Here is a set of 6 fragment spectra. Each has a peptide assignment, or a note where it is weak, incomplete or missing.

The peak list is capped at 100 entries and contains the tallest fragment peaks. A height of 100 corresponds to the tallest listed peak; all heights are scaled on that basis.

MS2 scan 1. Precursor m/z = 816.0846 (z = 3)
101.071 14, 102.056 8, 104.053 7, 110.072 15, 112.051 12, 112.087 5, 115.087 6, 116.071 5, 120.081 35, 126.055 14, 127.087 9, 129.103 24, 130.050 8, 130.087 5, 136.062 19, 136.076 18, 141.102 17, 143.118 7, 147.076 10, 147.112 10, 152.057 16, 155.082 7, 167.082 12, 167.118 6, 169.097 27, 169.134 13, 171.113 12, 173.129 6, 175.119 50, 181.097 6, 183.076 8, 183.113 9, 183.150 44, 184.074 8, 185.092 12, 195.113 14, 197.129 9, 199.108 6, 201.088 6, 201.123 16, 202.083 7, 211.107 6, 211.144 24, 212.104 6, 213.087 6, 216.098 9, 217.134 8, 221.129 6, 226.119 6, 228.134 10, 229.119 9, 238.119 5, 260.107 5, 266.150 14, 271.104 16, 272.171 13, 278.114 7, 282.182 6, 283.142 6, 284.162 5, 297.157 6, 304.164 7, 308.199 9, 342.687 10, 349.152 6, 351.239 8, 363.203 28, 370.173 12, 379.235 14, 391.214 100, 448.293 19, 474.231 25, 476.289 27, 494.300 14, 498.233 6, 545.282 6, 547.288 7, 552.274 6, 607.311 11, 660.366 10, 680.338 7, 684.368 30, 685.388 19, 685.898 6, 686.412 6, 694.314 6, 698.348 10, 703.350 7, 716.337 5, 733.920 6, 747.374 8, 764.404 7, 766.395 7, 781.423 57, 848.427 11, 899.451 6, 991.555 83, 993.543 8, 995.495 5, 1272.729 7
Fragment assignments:
101.071,imm Q
112.087,imm R-NH3
175.119,y1
184.074,b2-H2O
202.083,b2
266.150,internal-PPA
271.104,b3-H2O
282.182,internal-PAI
308.199,internal-PLP
342.687,y6²⁺
363.203,internal-PPPA
370.173,b4-H2O
379.235,internal-PPAI
391.214,y7²⁺
474.231,y4
476.289,internal-PPPAI
498.233,b5-H2O
607.311,internal-PPLPSD
684.368,y6
685.388,y13²⁺
698.348,b7-H2O
733.920,y14²⁺
764.404,y7-NH3
781.423,y7
991.555,y9
1272.729,y12
Ranked matches:
#1 SNSVQSLPS[+79.9663]PPPAIPLPPLPSDR, probability 35%
#2 SNS[+79.9663]VQSLPSPPPAIPLPPLPSDR, probability 25%
#3 SNSVQS[+79.9663]LPSPPPAIPLPPLPSDR, probability 15%
#4 S[+79.9663]NSVQSLPSPPPAIPLPPLPSDR, probability 10%
Too few site-determining ions to place the modification firmly.

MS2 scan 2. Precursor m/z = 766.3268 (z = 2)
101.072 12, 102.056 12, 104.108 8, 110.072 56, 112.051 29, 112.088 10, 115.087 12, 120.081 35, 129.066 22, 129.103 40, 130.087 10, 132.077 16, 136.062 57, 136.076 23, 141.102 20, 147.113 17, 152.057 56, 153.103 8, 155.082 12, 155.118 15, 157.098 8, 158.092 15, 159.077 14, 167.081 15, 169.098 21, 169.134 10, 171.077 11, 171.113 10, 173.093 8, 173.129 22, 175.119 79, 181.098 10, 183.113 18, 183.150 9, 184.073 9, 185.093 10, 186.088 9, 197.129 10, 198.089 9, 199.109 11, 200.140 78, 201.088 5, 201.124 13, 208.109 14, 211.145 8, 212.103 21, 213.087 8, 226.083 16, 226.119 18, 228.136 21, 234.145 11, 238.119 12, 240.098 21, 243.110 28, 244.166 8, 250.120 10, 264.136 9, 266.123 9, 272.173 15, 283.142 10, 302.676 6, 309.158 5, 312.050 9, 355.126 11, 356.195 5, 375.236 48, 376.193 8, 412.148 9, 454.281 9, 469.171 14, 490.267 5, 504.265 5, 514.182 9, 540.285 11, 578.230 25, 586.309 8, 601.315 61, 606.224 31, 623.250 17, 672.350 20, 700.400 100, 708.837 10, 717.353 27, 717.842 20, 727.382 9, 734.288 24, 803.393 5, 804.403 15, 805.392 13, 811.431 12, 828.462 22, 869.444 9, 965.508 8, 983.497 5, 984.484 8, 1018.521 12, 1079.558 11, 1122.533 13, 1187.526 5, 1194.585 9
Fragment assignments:
101.072,imm Q
110.072,imm H
112.088,imm R-NH3
158.092,y1-NH3
175.119,y1
240.098,b2-H3PO4
355.126,b3-H3PO4
375.236,y3
412.148,b4-H3PO4
469.171,b5-H3PO4
490.267,y4
540.285,y10²⁺
606.224,b6-H3PO4
700.400,y6
717.353,parent-H3PO4²⁺
734.288,b7-H3PO4
811.431,y7-NH3
828.462,y7
965.508,y8
1079.558,y10
1194.585,y11
Ranked matches:
#1 [+42.0106]-S[+79.9663]QDGGHQPLDSLR, probability 99%

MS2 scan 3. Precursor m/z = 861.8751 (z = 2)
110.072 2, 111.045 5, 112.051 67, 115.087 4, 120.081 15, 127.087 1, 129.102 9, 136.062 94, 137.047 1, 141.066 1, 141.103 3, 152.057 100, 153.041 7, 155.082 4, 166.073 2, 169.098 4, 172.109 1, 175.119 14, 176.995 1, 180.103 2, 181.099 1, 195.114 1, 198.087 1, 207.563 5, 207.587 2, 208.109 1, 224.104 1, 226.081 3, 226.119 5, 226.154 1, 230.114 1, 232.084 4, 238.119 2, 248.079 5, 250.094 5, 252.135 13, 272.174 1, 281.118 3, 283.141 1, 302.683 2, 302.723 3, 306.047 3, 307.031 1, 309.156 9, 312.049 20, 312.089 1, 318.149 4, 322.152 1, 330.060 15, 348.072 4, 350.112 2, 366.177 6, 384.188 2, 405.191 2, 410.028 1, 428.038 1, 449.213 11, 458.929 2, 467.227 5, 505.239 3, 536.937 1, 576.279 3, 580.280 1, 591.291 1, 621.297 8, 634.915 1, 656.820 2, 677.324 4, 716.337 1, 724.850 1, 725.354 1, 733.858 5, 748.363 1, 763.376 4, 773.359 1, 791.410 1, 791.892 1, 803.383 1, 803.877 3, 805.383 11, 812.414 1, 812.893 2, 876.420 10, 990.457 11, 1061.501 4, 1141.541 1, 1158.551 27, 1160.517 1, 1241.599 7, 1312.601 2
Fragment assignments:
141.066,b2-H2O
175.119,y1
198.087,b3-H2O
226.119,internal-GPA
230.114,internal-GAT
283.141,internal-PAN
350.112,internal-PAT[+79.9663]
366.177,b5-H2O
384.188,b5
467.227,b6-H3PO4
505.239,y4
576.279,y5
621.297,y13-H3PO4²⁺
656.820,y14-H3PO4²⁺
677.324,y6
733.858,y16-H3PO4²⁺
748.363,y7
805.383,y8
812.893,parent-H3PO4²⁺
876.420,y9
990.457,y10
1061.501,y11
1141.541,y12-NH3
1158.551,y12
1241.599,y13-H3PO4
Ranked matches:
#1 GTGPAT[+79.9663]PANAGATANTDR, probability 99%

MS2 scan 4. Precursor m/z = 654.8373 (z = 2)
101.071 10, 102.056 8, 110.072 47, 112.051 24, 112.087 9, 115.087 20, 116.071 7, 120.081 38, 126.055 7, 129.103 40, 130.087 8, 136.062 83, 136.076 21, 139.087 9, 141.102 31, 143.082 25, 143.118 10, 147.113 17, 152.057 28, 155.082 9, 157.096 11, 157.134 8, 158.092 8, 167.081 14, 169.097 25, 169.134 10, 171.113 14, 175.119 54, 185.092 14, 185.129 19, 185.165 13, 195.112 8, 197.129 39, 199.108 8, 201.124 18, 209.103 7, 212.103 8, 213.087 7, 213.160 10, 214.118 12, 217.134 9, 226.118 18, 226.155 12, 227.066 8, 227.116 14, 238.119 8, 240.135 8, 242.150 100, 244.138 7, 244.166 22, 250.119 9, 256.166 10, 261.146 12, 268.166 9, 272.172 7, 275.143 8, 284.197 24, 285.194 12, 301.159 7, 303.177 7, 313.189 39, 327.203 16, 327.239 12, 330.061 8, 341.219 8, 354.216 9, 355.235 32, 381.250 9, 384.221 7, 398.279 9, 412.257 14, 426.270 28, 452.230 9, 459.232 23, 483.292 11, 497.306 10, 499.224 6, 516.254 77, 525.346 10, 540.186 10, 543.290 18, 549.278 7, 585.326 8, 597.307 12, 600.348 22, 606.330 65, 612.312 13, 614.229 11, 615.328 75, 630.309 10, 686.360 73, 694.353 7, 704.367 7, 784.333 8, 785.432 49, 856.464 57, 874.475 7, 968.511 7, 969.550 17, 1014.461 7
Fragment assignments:
112.087,imm R-NH3
115.087,a2
143.082,b2
158.092,y1-NH3
175.119,y1
214.118,internal-VGG
242.150,b3
244.138,y2-H3PO4
284.197,internal-AVI
301.159,y3-H3PO4
327.203,internal-VAVG
327.239,a4
341.219,internal-AVAV
355.235,b4
398.279,a5
426.270,b5
459.232,y5-H3PO4
516.254,y6-H3PO4
525.346,b6
540.186,y5-NH3
614.229,y6
615.328,y7-H3PO4
686.360,y8-H3PO4
784.333,y8
785.432,y9-H3PO4
856.464,y10-H3PO4
969.550,y11-H3PO4
Ranked matches:
#1 AAVIAVAVGGTGS[+79.9663]R, probability 85%
#2 AAVIAVAVGGT[+79.9663]GSR, probability 10%
Too few site-determining ions to place the modification firmly.

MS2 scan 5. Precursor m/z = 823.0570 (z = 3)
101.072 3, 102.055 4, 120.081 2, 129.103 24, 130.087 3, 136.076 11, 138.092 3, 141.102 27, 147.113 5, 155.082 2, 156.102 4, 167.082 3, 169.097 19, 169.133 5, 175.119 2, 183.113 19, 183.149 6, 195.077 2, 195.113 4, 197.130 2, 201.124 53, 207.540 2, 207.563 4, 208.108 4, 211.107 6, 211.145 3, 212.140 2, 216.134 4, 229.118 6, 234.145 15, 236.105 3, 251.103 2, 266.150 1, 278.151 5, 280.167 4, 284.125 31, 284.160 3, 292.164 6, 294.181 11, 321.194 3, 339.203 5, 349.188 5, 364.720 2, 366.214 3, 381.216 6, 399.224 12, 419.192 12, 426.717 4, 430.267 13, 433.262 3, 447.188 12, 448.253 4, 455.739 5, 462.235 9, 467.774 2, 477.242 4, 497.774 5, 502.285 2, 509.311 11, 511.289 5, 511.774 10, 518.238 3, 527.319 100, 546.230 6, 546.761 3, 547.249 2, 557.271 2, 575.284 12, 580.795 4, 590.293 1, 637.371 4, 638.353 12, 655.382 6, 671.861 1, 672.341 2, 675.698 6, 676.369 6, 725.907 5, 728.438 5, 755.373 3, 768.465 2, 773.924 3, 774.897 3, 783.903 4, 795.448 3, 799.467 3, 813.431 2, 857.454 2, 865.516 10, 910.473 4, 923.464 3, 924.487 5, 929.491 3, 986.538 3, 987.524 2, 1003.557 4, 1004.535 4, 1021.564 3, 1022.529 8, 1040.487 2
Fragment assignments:
101.072,imm Q
102.055,a1
129.103,y1-H2O
130.087,y1-NH3
136.076,imm Y
141.102,internal-PA-CO
147.113,y1
169.097,internal-PA
169.133,internal-VP-CO
183.149,internal-PI-CO
195.113,internal-PP
197.130,internal-VP
201.124,a2
211.107,b2-H2O
211.145,internal-PI
216.134,y2-H2O
229.118,b2
234.145,y2
266.150,internal-PVS-H2O
284.125,internal-PAD
284.160,internal-PVS
292.164,internal-YK
294.181,internal-PPV
339.203,internal-PIQ
381.216,internal-PPVS
430.267,y4
433.262,y8²⁺
447.188,internal-PADY
467.774,y9-H3PO4²⁺
509.311,y5-H2O
511.289,y10-H3PO4²⁺
527.319,y5
546.230,internal-PPT[+79.9663]AV
575.284,internal-PADYK
637.371,y6-H2O
638.353,y6-NH3
655.382,y6
672.341,internal-PADYKP
768.465,y7
783.903,y15-H3PO4²⁺
865.516,y8
1021.564,y10-H3PO4
Ranked matches:
#1 EVPADYKPPT[+79.9663]AVSS[+79.9663]PIQPPVSK, probability 80%
#2 EVPADYKPPT[+79.9663]AVS[+79.9663]SPIQPPVSK, probability 10%
#3 EVPADYKPPTAVS[+79.9663]S[+79.9663]PIQPPVSK, probability 5%
Too few site-determining ions to place the modification firmly.

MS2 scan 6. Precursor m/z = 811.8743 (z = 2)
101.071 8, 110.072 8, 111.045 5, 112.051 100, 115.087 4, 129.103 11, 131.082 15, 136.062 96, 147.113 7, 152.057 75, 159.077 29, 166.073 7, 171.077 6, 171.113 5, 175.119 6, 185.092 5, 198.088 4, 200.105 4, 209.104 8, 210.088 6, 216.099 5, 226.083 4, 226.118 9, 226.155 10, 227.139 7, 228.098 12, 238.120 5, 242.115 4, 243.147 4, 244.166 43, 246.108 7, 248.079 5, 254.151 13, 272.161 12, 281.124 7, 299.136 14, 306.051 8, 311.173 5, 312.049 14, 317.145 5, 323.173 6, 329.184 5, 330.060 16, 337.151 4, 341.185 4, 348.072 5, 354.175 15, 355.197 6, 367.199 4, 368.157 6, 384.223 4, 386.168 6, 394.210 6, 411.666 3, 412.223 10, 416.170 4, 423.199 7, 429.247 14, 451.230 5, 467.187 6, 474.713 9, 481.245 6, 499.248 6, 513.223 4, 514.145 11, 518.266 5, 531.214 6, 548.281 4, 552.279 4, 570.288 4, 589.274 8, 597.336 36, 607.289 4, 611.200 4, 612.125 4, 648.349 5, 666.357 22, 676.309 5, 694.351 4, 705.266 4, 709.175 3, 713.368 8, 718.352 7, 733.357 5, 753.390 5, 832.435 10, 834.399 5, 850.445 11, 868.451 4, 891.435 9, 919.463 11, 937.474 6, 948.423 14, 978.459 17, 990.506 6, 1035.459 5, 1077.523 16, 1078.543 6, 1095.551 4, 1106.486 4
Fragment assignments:
101.071,imm Q
129.103,y1-H2O
131.082,a2
147.113,y1
159.077,b2
226.118,internal-PAG
226.155,y2-H2O
227.139,y2-NH3
228.098,internal-GTS-H2O
244.166,y2
246.108,internal-GTS
254.151,b3-H2O
272.161,b3
311.173,b4-H2O
317.145,internal-GTSA
329.184,b4
355.197,y3-NH3
412.223,b5-H2O
429.247,y4
451.230,internal-PAGQP
474.713,y9²⁺
499.248,b6-H2O
548.281,y12-H3PO4²⁺
570.288,b7-H2O
597.336,y6
666.357,y7-H3PO4
753.390,y8-H3PO4
850.445,y9-H3PO4
937.474,y10-H3PO4
948.423,y9
1035.459,y10
1095.551,y12-H3PO4
1106.486,y11
Ranked matches:
#1 SALGTSASPSS[+79.9663]PAGQPK, probability 95%

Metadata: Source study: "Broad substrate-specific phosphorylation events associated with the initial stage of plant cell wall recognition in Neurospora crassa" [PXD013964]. The biological source of the sample is Neurospora crassa. The protease used was trypsin. Measured on Q Exactive.